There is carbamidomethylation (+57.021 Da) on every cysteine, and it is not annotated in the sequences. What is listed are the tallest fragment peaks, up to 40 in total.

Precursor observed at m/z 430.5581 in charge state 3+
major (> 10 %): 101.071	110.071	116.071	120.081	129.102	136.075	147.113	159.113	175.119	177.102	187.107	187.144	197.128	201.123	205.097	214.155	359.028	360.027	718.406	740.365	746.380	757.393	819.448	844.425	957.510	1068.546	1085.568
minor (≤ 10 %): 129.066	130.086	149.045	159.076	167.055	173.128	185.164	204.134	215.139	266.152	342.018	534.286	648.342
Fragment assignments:
175.12,y1
266.15,y4²⁺
757.39,y6
844.43,y7
957.51,y8
1085.57,y9
205.10,b2
740.37,y6-NH3
1068.55,y9-NH3
534.29,y9-H2O²⁺
177.10,a2
173.13,int(IS-CO)
201.12,int(IS)
101.07,Q immonium
120.08,F immonium
Peptide call: GFQISPEEARR
Est. probability: 99%
Modified residues: none | Precursor mass error: +0.1 ppm | Intensity explained: 61% | Backbone bonds with an ion: 6 of 10 | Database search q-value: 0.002 | Peptide ends: one end was not made by the enzyme | Residues whose order the peaks leave open: G1-F2, P6-E7, E8-R10

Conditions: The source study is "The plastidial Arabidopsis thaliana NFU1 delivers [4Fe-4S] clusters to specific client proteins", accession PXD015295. The origin of the sample is Arabidopsis thaliana. Experimental condition: material: seedlings; time: 14 days; extract: anti-GFP co-immunoprecipitate. Proteins were subjected to digestion with trypsin. Instrument | Q Exactive. Multiply charged fragments may be listed at their singly charged m/z, since the data were charge-deconvoluted.